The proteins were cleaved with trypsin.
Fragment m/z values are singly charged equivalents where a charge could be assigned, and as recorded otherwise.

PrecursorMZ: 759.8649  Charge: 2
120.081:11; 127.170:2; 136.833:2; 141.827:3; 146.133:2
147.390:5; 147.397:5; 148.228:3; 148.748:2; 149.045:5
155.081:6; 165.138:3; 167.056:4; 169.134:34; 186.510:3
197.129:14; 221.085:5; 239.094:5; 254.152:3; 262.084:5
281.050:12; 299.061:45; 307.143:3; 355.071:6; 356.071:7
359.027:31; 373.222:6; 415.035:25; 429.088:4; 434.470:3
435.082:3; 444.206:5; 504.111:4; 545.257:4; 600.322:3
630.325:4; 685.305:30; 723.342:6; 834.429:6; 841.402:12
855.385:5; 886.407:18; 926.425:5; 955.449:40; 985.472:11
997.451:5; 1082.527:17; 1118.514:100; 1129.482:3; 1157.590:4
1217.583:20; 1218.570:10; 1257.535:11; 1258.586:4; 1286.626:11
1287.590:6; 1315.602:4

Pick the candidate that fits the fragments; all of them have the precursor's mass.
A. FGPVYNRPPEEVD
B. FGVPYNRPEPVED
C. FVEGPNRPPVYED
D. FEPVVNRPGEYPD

A
Series b and y, matched ions: 8 for A, 6 for B, 0 for C and 0 for D.

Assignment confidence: confident, 99%
Fragment matches: {"immonium F": 120.08, "internal-GPV": 254.15, "y_6": 685.31, "b_7": 834.43, "y_7": 841.40, "y_8": 955.45, "y_9": 1118.51, "b_10": 1157.59, "y_10": 1217.58, "b_11": 1286.63}